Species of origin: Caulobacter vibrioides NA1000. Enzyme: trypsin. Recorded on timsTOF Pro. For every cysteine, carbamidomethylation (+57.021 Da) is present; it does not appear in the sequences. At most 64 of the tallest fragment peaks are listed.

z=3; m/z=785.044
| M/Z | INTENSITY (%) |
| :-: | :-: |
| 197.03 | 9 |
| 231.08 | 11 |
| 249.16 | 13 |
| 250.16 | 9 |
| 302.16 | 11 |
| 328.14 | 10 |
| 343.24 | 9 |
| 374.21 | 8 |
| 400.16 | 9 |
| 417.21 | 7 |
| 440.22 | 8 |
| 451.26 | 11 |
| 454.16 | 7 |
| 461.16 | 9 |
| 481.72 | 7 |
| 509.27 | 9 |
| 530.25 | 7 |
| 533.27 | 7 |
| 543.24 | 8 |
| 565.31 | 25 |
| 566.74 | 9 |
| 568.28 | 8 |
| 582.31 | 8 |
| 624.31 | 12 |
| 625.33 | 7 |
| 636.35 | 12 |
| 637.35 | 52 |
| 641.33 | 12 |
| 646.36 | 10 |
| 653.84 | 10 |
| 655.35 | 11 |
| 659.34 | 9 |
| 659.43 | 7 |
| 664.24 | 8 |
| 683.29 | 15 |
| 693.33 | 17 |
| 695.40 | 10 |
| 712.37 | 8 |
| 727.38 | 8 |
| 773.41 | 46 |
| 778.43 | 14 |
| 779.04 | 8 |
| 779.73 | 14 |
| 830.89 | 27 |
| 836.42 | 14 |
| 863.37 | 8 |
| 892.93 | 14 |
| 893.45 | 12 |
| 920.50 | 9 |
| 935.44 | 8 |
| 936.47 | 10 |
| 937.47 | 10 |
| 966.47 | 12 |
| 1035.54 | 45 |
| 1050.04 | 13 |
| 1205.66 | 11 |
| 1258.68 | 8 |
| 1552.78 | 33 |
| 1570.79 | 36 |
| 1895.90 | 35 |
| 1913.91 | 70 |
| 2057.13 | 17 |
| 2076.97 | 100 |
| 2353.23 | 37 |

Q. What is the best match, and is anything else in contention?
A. IYYEDTDFTGIVYHANYLR
How sure: 99%
Runners-up: none

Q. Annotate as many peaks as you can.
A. a2 at 249.16 | b3 at 440.22 | y3 at 451.26 | y4 at 565.31 | y5 at 636.35 | y12++ at 727.38 | y6 at 773.41 | parent-H2O+++ at 779.04 | y15++ at 892.93 | y7 at 936.47 | y7 isotope at 937.47 | y8 at 1035.54 | y10 at 1205.66 | y16-H2O at 1895.90 | y16 at 1913.91 | y17 at 2076.97